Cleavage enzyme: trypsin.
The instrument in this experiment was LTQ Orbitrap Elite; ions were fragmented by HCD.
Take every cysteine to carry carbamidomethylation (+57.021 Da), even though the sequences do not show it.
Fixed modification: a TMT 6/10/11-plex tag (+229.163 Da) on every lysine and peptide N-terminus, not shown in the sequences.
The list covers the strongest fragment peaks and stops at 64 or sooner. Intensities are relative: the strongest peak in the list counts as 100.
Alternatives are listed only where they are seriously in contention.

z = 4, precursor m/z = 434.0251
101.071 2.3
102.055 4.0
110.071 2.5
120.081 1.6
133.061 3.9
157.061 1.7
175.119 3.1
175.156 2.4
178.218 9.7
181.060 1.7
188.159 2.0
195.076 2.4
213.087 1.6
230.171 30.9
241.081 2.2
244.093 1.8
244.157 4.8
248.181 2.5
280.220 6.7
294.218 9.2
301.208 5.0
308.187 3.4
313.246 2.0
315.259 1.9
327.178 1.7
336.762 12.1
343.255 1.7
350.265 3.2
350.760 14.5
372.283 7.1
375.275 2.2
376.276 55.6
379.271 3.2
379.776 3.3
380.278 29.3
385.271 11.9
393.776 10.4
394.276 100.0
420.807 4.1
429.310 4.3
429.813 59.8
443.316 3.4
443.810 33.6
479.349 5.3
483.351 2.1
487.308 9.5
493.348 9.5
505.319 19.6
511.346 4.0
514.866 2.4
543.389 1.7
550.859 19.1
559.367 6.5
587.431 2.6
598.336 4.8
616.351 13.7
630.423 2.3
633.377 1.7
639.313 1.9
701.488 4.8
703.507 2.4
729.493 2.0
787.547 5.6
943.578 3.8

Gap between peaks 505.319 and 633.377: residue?
Gap of 128.058 observed, consistent with residue mass 128.059 for glutamine (Q).

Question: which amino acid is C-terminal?
It is lysine (K).

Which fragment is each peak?
y1 +K at 376.276 | y2 +E at 505.319 | y3 +Q at 633.377 | b1 +K at 587.431 | b1++ at 294.218 | b2++ +L at 350.760 | b3 +S at 787.547 | b3++ at 394.276 | b4++ +V at 443.810 | b5++ +V at 493.348 | b6++ +D at 550.859 | y2-H2O at 487.308 | y2-H2O++ at 244.157 | y3-NH3 at 616.351 | y3-H2O++ at 308.187 | b3-H2O++ at 385.271 | int. DQ at 244.093 | immonium Q at 101.071 | immonium E at 102.055 | tag ion at 230.171

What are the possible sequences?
{"KLSVVDQEK": "99%"}

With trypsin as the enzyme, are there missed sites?
Cleavage was missed after K1, for a total of 1.